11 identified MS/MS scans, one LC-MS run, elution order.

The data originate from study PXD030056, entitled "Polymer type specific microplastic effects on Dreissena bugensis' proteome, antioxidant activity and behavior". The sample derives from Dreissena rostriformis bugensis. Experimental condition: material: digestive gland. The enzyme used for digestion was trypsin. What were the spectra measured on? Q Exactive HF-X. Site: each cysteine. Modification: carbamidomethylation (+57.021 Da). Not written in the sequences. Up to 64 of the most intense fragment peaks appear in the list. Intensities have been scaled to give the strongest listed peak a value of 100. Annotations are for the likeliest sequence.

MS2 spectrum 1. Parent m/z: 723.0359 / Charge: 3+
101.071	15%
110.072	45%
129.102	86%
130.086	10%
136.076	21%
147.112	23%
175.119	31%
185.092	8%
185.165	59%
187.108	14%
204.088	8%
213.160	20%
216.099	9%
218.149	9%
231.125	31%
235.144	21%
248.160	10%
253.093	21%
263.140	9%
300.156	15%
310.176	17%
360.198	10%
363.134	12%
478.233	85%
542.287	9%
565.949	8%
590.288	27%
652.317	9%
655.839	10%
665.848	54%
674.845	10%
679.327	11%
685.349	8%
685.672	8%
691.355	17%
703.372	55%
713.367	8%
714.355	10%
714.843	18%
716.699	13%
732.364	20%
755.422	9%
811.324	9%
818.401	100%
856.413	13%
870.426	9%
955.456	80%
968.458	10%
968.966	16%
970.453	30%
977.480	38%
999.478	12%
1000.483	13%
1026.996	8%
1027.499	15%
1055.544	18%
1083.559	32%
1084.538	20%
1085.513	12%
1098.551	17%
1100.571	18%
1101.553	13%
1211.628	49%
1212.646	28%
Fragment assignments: 175.119 (y1), 360.198 (y3), 590.288 (y5), 703.372 (y6), 818.401 (y7), 955.456 (y8), 478.233 (y8++), 542.287 (y9++), 655.839 (y11++), 713.367 (y12++), 977.480 (y16++), 1026.996 (y17++), 213.160 (b2), 856.413 (b7), 970.453 (b8), 1083.559 (b9), 1211.628 (b10), 674.845 (b11++), 732.364 (b12++), 685.349 (y6-H2O), 968.458 (y16-H2O++), 968.966 (y16-NH3++), 665.848 (b11-H2O++), 185.165 (a2), 1055.544 (a9), 716.699 (precursor-H2O+++), 253.093 (int(HD)), 110.072 (immonium H), 1027.499 (y17++ M+1)
Potential peptides:
  LVEENRDNIKHDLTEANR isolated at M+1	confident
Mods: none
Molecular formula: C89H148N30O33
Theoretical neutral mass: 2165.0825 Da
Bond coverage: 12 of 17
Order not fixed by the main ion series: E3-R6, T14-E15, A16-N17

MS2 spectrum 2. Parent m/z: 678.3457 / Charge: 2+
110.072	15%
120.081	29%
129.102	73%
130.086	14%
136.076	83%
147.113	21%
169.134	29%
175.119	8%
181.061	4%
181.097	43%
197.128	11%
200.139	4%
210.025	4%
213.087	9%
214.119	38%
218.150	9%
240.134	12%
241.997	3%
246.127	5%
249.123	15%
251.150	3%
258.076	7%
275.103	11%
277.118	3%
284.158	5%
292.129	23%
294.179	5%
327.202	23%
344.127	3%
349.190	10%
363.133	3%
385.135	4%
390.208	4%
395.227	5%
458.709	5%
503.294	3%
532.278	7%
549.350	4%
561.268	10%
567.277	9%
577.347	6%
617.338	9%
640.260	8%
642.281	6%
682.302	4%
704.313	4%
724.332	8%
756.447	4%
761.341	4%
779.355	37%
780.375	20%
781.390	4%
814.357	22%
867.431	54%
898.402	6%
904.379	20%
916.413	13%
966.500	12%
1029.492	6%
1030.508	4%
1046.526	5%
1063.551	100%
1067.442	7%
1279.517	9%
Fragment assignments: 175.119 (y1), 390.208 (y3), 503.294 (y4), 617.338 (y5), 867.431 (y7), 966.500 (y8), 1063.551 (y9), 532.278 (y9++), 292.129 (b2), 1046.526 (y9-NH3), 275.103 (b2-NH3), 284.158 (int(PVS)), 561.268 (int(PVSYN)), 136.076 (immonium Y)
Potential peptides:
  YQPVSYNLNTR isolated at M+1	confident
Mods: none
Molecular formula: C60H91N17O19
Theoretical neutral mass: 1353.6677 Da
Bond coverage: 7 of 10
Order not fixed by the main ion series: Y1-Q2, S5-Y6, N9-T10

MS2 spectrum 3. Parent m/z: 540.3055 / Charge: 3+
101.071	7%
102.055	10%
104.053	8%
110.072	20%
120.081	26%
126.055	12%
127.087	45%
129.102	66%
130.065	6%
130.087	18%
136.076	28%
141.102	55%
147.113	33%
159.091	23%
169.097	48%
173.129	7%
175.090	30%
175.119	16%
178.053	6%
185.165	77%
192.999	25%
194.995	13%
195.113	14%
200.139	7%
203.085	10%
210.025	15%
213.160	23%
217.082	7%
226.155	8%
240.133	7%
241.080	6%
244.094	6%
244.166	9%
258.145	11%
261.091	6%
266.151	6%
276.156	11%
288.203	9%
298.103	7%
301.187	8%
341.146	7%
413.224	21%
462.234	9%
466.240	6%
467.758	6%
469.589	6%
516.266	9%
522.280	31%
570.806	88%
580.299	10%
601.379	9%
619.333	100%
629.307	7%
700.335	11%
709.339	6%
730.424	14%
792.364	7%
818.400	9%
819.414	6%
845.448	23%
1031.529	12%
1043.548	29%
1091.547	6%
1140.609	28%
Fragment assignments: 147.113 (y1), 276.156 (y2), 462.234 (y3), 818.400 (y6), 1043.548 (y8), 522.280 (y8++), 1140.609 (y9), 570.806 (y9++), 619.333 (y10++), 213.160 (b2), 129.102 (y1-H2O), 130.087 (y1-NH3), 258.145 (y2-H2O), 185.165 (a2), 141.102 (int(PA-CO)), 169.097 (int(PA)), 195.113 (int(PP)), 226.155 (int(PK)), 244.094 (int(EN)), 266.151 (int(PAP)), 102.055 (immonium E), 159.091 (immonium W)
Potential peptides:
  LVPAPPPKENIWEK isolated at M+1	confident
Mods: none
Molecular formula: C77H120N18O20
Theoretical neutral mass: 1616.8926 Da
Bond coverage: 8 of 13
Order not fixed by the main ion series: L1-V2, P3-A4, P7-K8, E9-I11

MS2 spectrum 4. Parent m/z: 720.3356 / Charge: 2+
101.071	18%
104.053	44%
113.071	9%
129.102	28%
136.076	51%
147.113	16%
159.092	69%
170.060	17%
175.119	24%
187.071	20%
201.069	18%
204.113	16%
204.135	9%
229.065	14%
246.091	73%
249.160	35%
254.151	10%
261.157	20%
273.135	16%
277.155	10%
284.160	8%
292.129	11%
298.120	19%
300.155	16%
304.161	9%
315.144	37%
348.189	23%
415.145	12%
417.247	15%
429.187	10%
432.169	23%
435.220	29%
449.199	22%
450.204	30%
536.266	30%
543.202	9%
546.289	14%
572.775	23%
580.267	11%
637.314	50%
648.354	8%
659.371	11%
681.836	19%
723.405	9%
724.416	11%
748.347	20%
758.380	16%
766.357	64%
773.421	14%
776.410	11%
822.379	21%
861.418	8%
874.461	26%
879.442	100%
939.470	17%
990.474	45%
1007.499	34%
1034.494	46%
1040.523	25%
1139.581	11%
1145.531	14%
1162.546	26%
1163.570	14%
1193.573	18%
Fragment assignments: 147.113 (y1), 204.135 (y2), 261.157 (y3), 348.189 (y4), 435.220 (y5), 536.266 (y6), 637.314 (y7), 766.357 (y8), 879.442 (y9), 1007.499 (y10), 1193.573 (y11), 246.091 (b2), 432.169 (b3), 129.102 (y1-H2O), 748.347 (y8-H2O), 990.474 (y10-NH3), 229.065 (b2-NH3), 415.145 (b3-NH3), 543.202 (b4-NH3), 315.144 (int(WQ)), 429.187 (int(NWQ)), 101.071 (immonium Q), 104.053 (immonium M), 159.092 (immonium W)
Potential peptides:
  MNWQLETTSSGGK isolated at M+1	confident
Mods: none
Molecular formula: C60H95N17O22S
Theoretical neutral mass: 1437.6558 Da
Bond coverage: 11 of 12
Order not fixed by the main ion series: M1-N2

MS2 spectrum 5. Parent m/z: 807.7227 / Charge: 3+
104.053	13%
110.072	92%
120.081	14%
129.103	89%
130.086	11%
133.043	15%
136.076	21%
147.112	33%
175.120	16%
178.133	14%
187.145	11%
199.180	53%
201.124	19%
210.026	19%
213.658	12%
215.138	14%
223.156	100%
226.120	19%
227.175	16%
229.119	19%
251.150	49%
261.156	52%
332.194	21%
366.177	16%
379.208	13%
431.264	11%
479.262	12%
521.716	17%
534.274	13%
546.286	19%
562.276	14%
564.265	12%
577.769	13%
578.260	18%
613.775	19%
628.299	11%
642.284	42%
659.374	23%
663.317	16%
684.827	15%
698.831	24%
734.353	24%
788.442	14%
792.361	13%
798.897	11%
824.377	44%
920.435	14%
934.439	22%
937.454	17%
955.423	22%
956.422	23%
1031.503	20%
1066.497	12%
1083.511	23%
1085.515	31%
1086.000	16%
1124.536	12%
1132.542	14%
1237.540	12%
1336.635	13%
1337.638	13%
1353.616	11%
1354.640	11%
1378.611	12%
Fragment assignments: 147.112 (y1), 261.156 (y2), 534.274 (y4), 663.317 (y5), 792.361 (y6), 955.423 (y7), 1083.511 (y8), 920.435 (y15++), 251.150 (b2), 366.177 (b3), 479.262 (b4), 824.377 (b7), 937.454 (b8), 1066.497 (b9), 562.276 (b10++), 1336.635 (b12), 129.103 (y1-H2O), 130.086 (y1-NH3), 1132.542 (y19-H2O++), 934.439 (b16-H2O++), 223.156 (a2), 187.145 (int(LT-CO)), 201.124 (int(ID-CO)), 215.138 (int(LT)), 229.119 (int(ID)), 110.072 (immonium H), 133.043 (immonium C(cam)), 136.076 (immonium Y), 956.422 (y7 M+1), 1337.638 (b12 M+1)
Potential peptides:
  HIDLTEDLEGNVKYEECINK isolated at M+2	fairly confident
  HIDLTEDLEGN[Deamidated]VKYEECINK isolated at M+1	doubtful
Deamidation and a 13C precursor both add about 1 Da.
Mods: only the fixed ones
Molecular formula: C103H163N27O38S
Theoretical neutral mass: 2418.1373 Da
Bond coverage: 15 of 19
Order not fixed by the main ion series: H1-I2, E6-D7, N11-V12, C17-I18

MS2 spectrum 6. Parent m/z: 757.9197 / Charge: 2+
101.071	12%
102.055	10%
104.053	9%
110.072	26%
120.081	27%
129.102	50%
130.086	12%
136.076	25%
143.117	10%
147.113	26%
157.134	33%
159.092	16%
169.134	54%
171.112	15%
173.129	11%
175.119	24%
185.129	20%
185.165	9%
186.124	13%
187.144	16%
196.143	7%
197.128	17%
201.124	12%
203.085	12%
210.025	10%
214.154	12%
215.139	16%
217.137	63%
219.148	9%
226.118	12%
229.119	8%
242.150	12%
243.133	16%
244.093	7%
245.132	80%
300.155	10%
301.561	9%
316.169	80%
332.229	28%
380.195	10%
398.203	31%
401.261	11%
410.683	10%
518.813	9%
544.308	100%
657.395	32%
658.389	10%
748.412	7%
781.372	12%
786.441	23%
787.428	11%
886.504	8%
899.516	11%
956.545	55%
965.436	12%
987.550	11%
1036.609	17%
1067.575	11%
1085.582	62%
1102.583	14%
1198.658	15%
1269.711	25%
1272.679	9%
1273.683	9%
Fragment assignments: 147.113 (y1), 332.229 (y3), 544.308 (y5), 657.395 (y6), 786.441 (y7), 899.516 (y8), 956.545 (y9), 1085.582 (y10), 1198.658 (y11), 1269.711 (y12), 245.132 (b2), 316.169 (b3), 1067.575 (b10), 129.102 (y1-H2O), 130.086 (y1-NH3), 217.137 (a2), 748.412 (precursor-H2O++), 143.117 (int(GL-CO)), 157.134 (int(AI-CO)), 171.112 (int(GL)), 185.129 (int(AI)), 186.124 (int(GK)), 203.085 (int(MA)), 215.139 (int(IE-CO)), 243.133 (int(IE)), 300.155 (int(IEG)), 398.203 (int(PDGK)), 102.055 (immonium E), 104.053 (immonium M)
Potential peptides:
  LMAIEGLELPDGKK isolated at M+1	confident
Mods: none
Molecular formula: C67H116N16O21S
Theoretical neutral mass: 1512.8222 Da
Bond coverage: 11 of 13
Order not fixed by the main ion series: L1-M2, G12-K13

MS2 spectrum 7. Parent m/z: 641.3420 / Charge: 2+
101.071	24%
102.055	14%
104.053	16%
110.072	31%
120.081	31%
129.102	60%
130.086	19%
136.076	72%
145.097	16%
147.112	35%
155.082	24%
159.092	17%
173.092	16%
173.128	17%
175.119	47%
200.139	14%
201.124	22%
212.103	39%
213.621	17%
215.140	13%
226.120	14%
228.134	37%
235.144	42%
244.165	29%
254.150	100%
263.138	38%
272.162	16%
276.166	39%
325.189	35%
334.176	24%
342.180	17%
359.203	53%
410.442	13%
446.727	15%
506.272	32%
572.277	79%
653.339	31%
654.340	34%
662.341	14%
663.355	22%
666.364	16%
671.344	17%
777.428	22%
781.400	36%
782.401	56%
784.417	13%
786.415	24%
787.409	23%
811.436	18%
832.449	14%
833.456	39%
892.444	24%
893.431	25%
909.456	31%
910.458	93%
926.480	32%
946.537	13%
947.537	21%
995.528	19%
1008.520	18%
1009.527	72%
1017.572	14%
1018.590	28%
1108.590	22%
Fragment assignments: 175.119 (y1), 359.203 (y3), 506.272 (y4), 653.339 (y5), 781.400 (y6), 909.456 (y7), 1008.520 (y8), 173.092 (b2), 272.162 (b3), 342.180 (y3-NH3), 155.082 (b2-H2O), 254.150 (b3-H2O), 145.097 (a2), 244.165 (a3), 101.071 (immonium Q), 120.081 (immonium F), 654.340 (y5 M+1), 782.401 (y6 M+1), 910.458 (y7 M+1), 1009.527 (y8 M+1)
Potential peptides:
  ATVVQQFFPSR isolated at M+2	fairly confident
Mods: none
Molecular formula: C59H90N16O16
Theoretical neutral mass: 1278.6721 Da
Bond coverage: 8 of 10
Order not fixed by the main ion series: A1-T2, P9-S10

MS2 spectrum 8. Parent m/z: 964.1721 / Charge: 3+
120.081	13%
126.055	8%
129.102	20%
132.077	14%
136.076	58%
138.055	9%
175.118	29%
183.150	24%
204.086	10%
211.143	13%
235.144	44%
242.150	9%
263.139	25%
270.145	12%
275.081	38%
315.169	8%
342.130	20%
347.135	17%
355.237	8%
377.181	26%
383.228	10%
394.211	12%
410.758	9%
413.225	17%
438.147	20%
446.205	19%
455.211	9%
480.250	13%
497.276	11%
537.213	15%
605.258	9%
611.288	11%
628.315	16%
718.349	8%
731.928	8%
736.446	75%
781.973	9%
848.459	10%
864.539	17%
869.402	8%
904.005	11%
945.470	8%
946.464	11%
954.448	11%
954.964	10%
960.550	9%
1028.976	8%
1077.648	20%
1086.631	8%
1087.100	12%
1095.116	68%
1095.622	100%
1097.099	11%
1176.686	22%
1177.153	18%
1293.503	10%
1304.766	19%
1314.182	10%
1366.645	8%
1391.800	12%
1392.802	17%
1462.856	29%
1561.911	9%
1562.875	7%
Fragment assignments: 175.118 (y1), 413.225 (y3), 736.446 (y6), 864.539 (y7), 1077.648 (y9), 1304.766 (y12), 1391.800 (y13), 1462.856 (y14), 731.928 (y14++), 1561.911 (y15), 904.005 (y17++), 960.550 (y18++), 1095.116 (y21++), 263.139 (b2), 377.181 (b3), 537.213 (b4), 235.144 (a2), 183.150 (int(PL-CO)), 211.143 (int(PL)), 270.145 (int(PTA)), 275.081 (int(NC)), 383.228 (int(PTAL)), 438.147 (int(NCY)), 628.315 (int(PTALNM)), 136.076 (immonium Y), 1095.622 (y21++ M+1), 1392.802 (y13 M+1)
Potential peptides:
  YVNCYPTALNMVASGAVNVKPLITHR isolated at M+2	confident
Mods: only the fixed ones
Molecular formula: C128H206N36O36S2
Theoretical neutral mass: 2887.4837 Da
Bond coverage: 15 of 25
Order not fixed by the main ion series: Y1-V2, P6-A8, N10-M11, G15-V17, N18-V19, P21-I23, T24-H25

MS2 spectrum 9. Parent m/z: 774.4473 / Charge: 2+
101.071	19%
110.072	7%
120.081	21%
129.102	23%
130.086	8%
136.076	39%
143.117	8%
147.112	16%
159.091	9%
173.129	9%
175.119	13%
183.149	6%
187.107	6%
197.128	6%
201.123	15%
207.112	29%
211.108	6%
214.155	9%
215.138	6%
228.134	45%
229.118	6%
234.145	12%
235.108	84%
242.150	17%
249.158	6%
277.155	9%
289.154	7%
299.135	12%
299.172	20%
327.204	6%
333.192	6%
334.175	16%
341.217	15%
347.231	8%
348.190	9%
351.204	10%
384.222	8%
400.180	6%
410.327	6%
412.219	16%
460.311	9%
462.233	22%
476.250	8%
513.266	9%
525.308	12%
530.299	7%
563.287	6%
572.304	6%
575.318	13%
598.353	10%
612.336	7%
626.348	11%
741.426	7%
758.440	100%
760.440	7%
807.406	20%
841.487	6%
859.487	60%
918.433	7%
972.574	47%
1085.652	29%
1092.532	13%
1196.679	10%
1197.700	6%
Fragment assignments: 147.112 (y1), 234.145 (y2), 347.231 (y3), 460.311 (y4), 758.440 (y7), 859.487 (y8), 972.574 (y9), 1085.652 (y10), 235.108 (b2), 334.175 (b3), 462.233 (b4), 575.318 (b5), 129.102 (y1-H2O), 130.086 (y1-NH3), 1196.679 (y11-NH3), 598.353 (y11-H2O++), 207.112 (a2), 173.129 (int(LS-CO)), 197.128 (int(LT-H2O)), 201.123 (int(LS)), 214.155 (int(QL-CO)), 215.138 (int(LT)), 228.134 (int(VQ)), 242.150 (int(QL)), 299.135 (int(PSN)), 299.172 (int(AVQ)), 341.217 (int(VQL)), 400.180 (int(TPSN)), 412.219 (int(PSNL)), 612.336 (int(PSNLLS)), 101.071 (immonium Q), 136.076 (immonium Y)
Potential peptides:
  YAVQLLTPSNLLSK isolated at M+1	confident
Mods: none
Molecular formula: C71H119N17O21
Theoretical neutral mass: 1545.8766 Da
Bond coverage: 10 of 13
Order not fixed by the main ion series: Y1-A2, P8-N10

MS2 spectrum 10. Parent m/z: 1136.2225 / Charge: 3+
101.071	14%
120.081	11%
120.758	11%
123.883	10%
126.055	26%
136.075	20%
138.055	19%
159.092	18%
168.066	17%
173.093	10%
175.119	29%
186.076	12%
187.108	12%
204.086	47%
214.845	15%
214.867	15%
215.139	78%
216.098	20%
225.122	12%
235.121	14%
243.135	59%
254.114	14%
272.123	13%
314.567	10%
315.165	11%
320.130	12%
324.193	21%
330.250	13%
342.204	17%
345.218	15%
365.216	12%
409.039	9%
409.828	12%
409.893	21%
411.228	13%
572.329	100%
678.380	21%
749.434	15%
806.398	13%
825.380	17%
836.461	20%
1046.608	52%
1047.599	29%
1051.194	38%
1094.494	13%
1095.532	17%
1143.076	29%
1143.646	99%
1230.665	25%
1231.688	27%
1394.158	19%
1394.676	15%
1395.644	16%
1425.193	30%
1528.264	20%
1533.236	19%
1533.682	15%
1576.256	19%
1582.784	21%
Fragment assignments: 175.119 (y1), 749.434 (y7), 836.461 (y8), 1046.608 (y10), 1143.646 (y11), 572.329 (y11++), 1230.665 (y12), 1143.076 (y21++), 1425.193 (y27++), 243.135 (b2), 342.204 (b3), 225.122 (b2-H2O), 324.193 (b3-H2O), 411.228 (b4-H2O), 215.139 (a2), 187.108 (int(VS)), 216.098 (int(SQ)), 235.121 (int(PH)), 315.165 (int(VSQ)), 101.071 (immonium Q), 120.081 (immonium F), 136.075 (immonium Y)
Potential peptides:
  EIVSQSSGDAFPHIICGDFN[Deamidated]SPPLSAGYLVAR isolated at M+1	fairly confident
Mods: deamidation on N20
Molecular formula: C151H229N39O49S
Theoretical neutral mass: 3404.6347 Da
Bond coverage: 10 of 31
Order not fixed by the main ion series: E1-I2, S4-Q5, S6-F11, P12-N20, P23-L24, A26-A31

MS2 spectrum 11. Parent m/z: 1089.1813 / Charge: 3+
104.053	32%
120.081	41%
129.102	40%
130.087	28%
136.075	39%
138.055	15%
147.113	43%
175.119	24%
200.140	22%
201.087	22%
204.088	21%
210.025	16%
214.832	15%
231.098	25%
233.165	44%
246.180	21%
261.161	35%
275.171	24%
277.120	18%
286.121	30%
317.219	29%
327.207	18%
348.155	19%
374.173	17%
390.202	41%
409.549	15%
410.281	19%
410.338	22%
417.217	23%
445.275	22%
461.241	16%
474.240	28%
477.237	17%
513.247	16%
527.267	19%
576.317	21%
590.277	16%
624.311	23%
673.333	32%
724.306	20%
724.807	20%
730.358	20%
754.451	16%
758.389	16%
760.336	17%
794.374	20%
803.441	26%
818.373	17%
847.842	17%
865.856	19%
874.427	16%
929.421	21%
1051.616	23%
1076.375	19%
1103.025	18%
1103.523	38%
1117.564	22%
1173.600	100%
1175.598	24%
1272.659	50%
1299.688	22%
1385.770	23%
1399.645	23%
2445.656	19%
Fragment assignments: 147.113 (y1), 246.180 (y2), 317.219 (y3), 445.275 (y4), 576.317 (y5), 803.441 (y7), 1173.600 (y11), 1272.659 (y12), 1385.770 (y13), 417.217 (b4), 474.240 (b5), 673.333 (b7), 730.358 (b8), 129.102 (y1-H2O), 130.087 (y1-NH3), 286.121 (b3-H2O), 527.267 (b6-H2O), 929.421 (b10-NH3), 374.173 (int(EML)), 104.053 (immonium M)
Potential peptides:
  ATMLGAQGSEEDQEATEMLVGNAQNLMQAVK isolated at M+1	fairly confident
Mods: none
Molecular formula: C133H222N38O51S3
Theoretical neutral mass: 3263.5108 Da
Bond coverage: 13 of 30
Order not fixed by the main ion series: A1-L4, A6-Q7, S9-M18, G21-Q24, N25-L26